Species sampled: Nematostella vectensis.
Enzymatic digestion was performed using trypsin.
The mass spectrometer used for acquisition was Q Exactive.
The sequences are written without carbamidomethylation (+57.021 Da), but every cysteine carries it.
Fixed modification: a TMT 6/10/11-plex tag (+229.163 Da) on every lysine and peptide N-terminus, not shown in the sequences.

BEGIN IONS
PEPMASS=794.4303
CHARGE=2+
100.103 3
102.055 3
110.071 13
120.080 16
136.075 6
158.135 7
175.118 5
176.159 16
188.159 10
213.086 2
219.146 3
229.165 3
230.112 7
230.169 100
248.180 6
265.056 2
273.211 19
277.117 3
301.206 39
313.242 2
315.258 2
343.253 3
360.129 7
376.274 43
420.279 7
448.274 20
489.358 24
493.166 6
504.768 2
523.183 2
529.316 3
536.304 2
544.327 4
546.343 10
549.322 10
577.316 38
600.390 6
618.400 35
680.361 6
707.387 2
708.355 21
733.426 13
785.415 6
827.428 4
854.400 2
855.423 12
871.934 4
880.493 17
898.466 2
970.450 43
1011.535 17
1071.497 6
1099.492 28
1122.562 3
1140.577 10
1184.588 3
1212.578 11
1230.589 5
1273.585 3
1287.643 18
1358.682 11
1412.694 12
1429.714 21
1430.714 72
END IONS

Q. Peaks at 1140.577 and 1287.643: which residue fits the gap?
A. Taking the difference yields 147.066, in agreement with phenylalanine (F), residue mass 147.068.

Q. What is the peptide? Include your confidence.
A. AFEMFDELK, confident, 99%

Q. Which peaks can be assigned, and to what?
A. 376.274: y1 +K, 489.358: y2 +L, 618.400: y3 +E, 733.426: y4 +D, 880.493: y5 +F, 1011.535: y6 +M, 1140.577: y7 +E, 1287.643: y8 +F, 301.206: b1 +A, 448.274: b2 +F, 577.316: b3 +E, 708.355: b4 +M, 855.423: b5 +F, 970.450: b6 +D, 1099.492: b7 +E, 1212.578: b8 +L, 600.390: y3-H2O, 1122.562: y7-H2O, 273.211: a1, 420.279: a2, 549.322: a3, 680.361: a4, 827.428: a5, 1071.497: a7, 1184.588: a8, 785.415: p-H2O++, 277.117: internal FE, 523.183: internal EMFD, 102.055: Imm-E, 120.080: Imm-F, 230.169: tag ion

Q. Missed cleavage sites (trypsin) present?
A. No site was missed.